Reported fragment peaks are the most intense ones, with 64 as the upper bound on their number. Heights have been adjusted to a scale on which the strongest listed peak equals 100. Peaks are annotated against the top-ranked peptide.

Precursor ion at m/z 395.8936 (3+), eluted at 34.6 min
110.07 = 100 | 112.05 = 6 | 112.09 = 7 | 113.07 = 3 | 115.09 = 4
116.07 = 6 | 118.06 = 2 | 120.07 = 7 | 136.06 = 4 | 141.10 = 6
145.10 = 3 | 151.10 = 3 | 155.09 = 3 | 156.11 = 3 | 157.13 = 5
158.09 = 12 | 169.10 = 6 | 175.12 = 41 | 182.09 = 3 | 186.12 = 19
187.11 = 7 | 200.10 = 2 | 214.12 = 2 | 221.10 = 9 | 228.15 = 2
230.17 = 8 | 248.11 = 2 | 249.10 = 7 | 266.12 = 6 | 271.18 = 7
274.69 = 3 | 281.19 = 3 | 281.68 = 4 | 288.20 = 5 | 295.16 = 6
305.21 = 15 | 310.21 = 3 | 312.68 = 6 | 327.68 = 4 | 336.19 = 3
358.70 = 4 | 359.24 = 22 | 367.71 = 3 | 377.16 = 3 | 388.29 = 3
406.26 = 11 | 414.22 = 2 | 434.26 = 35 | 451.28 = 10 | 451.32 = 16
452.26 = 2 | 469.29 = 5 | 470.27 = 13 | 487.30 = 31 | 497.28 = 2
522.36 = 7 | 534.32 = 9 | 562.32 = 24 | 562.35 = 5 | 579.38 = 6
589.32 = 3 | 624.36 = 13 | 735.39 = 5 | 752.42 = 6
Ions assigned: 110.07 -> imm. H, 175.12 -> y1, 434.26 -> b1, 487.30 -> y4, 562.32 -> b2, 359.24 -> y3, 305.21 -> intact tag, 470.27 -> y4-NH3, 624.36 -> y5, 158.09 -> y1-NH3, 406.26 -> a1, 534.32 -> a2, 112.09 -> imm. R-NH3, 271.18 -> y2-NH3, 266.12 -> internal QH, 312.68 -> y5^2+, 752.42 -> y6, 288.20 -> y2, 469.29 -> y4-H2O, 735.39 -> y6-NH3, 414.22 -> b4^2+, 200.10 -> internal QA
Best hit: [TMTpro]-EQHQALR - 0.99
Theoretical neutral mass: 1184.6587 Da | Precursor error: +0.3 ppm | Explained intensity: 64% | Backbone bonds with an ion: 6 of 6 | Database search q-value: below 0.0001

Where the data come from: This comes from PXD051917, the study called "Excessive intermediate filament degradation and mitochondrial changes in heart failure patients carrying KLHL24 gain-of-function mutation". Sample source (organism): Homo sapiens. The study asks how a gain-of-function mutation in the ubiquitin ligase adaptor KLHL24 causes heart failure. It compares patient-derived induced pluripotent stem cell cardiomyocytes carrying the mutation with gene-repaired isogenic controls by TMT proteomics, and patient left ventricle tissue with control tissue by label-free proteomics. Digested with trypsin. Instrument and fragmentation method: Orbitrap Exploris 480, HCD.